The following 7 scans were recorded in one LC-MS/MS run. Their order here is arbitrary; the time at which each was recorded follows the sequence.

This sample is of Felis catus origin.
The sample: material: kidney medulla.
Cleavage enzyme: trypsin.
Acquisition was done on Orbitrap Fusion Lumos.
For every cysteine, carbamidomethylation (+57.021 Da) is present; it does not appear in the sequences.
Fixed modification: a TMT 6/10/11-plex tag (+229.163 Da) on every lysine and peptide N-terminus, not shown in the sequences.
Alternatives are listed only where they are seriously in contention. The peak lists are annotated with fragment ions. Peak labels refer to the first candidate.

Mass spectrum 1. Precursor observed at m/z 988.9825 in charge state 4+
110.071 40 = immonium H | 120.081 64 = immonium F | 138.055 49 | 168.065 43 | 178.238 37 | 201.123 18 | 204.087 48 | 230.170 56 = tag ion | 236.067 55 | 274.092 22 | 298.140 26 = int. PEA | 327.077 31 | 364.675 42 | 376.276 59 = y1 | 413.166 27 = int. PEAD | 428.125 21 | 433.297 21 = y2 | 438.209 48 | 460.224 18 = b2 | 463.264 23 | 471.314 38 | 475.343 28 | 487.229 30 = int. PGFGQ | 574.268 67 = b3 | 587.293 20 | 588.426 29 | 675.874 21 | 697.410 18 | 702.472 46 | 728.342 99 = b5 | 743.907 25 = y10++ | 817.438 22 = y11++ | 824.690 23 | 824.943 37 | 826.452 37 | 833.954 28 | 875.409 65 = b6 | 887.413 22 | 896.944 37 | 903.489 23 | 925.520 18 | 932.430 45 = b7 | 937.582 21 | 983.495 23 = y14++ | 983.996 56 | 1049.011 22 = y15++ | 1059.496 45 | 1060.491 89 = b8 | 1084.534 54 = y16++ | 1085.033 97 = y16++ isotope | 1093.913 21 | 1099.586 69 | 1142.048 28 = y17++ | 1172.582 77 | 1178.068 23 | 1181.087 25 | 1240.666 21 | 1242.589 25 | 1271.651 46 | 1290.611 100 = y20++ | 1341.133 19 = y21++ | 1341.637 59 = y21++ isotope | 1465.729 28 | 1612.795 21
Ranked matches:
1) DDNPGFGQLVTPEADAMCTAFHENEQRFLGK	high
Elution time: 146.3 minutes

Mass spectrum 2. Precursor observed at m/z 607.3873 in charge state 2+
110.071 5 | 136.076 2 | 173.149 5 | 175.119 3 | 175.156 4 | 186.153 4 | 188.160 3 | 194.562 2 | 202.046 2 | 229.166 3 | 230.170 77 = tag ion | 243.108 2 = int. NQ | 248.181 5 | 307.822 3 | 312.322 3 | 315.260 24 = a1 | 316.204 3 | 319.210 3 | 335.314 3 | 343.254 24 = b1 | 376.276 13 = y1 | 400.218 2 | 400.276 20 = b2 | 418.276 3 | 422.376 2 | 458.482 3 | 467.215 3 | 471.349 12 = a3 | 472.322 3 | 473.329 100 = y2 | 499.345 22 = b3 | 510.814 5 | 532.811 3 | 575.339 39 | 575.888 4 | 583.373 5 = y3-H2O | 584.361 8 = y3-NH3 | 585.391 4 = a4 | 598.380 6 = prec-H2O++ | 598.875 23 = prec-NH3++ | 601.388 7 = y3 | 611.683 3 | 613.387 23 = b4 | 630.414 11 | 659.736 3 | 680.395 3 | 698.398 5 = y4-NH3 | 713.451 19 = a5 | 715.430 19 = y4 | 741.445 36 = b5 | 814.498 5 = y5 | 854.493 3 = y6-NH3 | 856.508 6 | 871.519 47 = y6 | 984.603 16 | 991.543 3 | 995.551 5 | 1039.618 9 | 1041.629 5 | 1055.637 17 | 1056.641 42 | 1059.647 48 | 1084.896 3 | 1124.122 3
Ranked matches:
1) IGVNQPK	high
Elution time: 28.7 minutes

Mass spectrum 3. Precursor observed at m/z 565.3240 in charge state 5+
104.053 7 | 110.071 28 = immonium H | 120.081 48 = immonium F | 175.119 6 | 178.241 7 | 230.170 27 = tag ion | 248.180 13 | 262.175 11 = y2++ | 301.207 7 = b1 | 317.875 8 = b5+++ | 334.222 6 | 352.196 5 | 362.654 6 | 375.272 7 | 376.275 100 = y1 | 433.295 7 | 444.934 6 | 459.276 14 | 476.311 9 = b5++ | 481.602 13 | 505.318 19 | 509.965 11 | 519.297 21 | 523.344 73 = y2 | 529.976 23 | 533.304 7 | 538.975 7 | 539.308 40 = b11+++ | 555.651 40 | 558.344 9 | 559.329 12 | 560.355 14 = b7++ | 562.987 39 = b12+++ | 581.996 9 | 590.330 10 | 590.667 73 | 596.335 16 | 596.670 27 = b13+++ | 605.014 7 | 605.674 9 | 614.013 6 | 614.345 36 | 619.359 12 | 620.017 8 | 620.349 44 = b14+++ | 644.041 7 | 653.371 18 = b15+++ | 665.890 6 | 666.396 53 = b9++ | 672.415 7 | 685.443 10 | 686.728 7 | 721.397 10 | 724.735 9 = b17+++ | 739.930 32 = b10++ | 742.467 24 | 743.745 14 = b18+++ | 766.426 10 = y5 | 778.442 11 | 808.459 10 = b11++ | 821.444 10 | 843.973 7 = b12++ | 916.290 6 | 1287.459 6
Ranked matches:
1) AHVGKPAPDFHATAVVDGAFK	high
Elution time: 78.0 minutes

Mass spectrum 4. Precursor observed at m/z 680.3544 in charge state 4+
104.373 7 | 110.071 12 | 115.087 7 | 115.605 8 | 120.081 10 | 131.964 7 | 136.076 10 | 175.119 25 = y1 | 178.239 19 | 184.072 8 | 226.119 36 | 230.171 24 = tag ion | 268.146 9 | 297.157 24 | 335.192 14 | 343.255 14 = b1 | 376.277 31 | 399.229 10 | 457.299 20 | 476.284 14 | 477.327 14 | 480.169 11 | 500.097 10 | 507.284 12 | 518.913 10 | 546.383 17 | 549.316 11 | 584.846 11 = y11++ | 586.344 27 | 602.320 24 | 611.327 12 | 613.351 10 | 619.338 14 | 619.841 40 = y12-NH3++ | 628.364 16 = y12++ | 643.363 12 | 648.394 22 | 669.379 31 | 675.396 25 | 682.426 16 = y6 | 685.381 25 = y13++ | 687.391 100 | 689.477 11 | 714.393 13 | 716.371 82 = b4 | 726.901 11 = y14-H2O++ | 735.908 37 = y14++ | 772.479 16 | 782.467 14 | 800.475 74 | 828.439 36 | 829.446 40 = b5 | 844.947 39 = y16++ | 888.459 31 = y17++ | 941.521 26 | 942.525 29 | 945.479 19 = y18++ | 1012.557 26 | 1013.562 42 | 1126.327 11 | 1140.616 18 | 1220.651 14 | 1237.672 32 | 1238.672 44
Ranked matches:
1) LEEDINSSMTNSTAASRPPVTLR	high
Elution time: 97.4 minutes

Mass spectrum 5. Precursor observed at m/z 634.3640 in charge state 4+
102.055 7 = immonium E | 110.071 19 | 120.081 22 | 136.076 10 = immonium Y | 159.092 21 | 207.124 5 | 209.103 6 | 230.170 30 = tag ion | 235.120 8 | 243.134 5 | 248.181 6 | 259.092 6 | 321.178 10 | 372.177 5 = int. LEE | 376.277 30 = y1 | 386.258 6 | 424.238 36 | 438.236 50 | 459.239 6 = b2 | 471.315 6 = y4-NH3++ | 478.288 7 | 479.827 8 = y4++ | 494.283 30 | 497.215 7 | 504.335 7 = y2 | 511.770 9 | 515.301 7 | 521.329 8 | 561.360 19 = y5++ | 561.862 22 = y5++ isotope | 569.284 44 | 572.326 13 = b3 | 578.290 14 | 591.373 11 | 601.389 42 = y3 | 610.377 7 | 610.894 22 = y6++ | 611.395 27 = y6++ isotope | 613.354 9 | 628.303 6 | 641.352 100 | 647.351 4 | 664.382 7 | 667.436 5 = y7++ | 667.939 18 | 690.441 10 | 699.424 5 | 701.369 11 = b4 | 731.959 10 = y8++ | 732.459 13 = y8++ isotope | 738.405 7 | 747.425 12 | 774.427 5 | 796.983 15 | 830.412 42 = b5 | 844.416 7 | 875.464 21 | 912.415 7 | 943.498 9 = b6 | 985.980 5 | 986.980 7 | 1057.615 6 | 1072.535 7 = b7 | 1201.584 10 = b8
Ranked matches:
1) DNLEELEEIVYKPQK	high
Elution time: 135.4 minutes

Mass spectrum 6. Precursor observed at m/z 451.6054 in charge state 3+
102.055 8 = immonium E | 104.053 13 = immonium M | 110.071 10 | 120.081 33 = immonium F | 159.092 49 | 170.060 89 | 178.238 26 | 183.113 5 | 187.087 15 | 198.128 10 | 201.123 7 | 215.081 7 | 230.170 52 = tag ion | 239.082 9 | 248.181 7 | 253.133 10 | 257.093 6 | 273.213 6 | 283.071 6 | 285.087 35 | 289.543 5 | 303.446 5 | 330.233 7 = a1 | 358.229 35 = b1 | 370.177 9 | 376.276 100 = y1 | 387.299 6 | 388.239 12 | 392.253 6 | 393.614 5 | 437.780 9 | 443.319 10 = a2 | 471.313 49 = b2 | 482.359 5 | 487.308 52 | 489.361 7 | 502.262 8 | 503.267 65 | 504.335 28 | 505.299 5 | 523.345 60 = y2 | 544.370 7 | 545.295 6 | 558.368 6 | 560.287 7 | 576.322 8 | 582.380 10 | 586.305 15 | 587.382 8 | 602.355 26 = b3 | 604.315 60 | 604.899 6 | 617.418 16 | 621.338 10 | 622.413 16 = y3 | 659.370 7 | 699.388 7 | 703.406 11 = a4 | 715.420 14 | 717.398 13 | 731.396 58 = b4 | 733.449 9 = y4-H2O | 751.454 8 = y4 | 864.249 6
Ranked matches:
1) QLMEVFK	high
Elution time: 114.8 minutes

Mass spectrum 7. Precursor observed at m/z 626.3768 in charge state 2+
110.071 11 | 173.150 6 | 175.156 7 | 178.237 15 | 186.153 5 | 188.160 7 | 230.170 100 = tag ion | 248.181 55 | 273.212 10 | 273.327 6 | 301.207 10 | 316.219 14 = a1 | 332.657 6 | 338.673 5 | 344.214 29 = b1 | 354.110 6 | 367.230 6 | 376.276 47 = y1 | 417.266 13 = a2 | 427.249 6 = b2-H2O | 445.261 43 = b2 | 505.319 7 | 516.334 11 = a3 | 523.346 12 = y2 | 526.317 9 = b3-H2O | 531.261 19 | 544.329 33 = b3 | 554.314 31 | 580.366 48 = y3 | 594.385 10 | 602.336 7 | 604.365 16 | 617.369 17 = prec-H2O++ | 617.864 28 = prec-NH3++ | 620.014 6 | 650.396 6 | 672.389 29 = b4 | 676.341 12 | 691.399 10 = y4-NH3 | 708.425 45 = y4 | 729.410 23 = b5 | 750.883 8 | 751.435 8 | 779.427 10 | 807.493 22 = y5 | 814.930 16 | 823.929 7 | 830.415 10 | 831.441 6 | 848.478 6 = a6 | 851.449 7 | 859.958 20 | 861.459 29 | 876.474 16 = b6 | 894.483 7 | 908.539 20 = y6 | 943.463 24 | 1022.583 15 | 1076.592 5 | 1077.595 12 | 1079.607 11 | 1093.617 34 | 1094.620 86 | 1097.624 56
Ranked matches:
1) NTVQGFK	high
Elution time: 31.8 minutes